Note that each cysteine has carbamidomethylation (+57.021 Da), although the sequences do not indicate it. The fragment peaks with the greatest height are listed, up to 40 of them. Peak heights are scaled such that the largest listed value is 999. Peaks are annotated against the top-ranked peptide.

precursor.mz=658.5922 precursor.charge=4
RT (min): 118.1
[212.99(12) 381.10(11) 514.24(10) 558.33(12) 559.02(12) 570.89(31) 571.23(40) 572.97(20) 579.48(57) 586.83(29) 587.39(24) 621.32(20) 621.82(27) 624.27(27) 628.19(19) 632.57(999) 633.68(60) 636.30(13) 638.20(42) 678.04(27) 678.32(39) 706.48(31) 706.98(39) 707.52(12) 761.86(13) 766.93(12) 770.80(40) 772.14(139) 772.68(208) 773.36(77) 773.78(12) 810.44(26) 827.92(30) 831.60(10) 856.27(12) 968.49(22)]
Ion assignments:
- 571.23: b(6)
- 827.92: b(17)²⁺
Hits:
  GSDLVVTAIAEGRKAADGIM[Oxidation]NWLEV - 0.60
Neutral mass: 2630.340 Da

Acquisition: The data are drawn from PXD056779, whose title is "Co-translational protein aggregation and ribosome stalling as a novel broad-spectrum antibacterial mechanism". The analysed material came from Escherichia coli. Conditions of this sample: material: cells. Enzyme used for proteolysis: trypsin. Data acquired on LTQ Orbitrap Elite. Fragment m/z values are accurate only to about 0.5.